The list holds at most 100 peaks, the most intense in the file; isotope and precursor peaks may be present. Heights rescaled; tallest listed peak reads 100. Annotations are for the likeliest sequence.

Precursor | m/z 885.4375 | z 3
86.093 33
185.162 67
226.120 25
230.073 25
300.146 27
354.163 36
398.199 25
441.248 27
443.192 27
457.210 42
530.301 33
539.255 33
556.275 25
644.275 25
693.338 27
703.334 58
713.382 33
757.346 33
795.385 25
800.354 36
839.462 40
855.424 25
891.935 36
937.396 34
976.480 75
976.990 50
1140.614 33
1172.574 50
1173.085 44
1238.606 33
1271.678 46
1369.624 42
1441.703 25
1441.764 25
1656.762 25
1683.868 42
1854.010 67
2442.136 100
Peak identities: 800.354 is y7 | 937.396 is y8 | 1369.624 is y12 | 976.480 is y18++ | 2442.136 is y22 | 556.275 is b5 | 703.334 is b6 | 1172.574 is b11 | 530.301 is y5-H3PO4 | 1140.614 is y11-H3PO4 | 1441.764 is y14-H3PO4 | 1683.868 is y16-H3PO4 | 1854.010 is y18-H3PO4 | 539.255 is b5-NH3 | 855.424 is b8-H2O | 185.162 is a2 | 976.990 is y18++ M+1
Candidates, best first:
#1 VINDNFGIIEGLMTTVHATTAT[Phospho]QK - 0.45
#2 VINDNFGIIEGLMTTVHATT[Phospho]ATQK - 0.40
#3 none of these - 0.15
The fragments leave the site open.
Source protein: Glyceraldehyde-3-phosphate dehydrogenase A (gapA, P0A9B4) | Protein positions: 161-184 | Measured neutral mass: 2653.291 Da

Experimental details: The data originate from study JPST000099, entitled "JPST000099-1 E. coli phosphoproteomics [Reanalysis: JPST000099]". Species of origin: Escherichia coli. Conditions of this sample: extract: phosphopeptide enrichment. The enzyme used for digestion was trypsin. The instrument was TripleTOF 5600.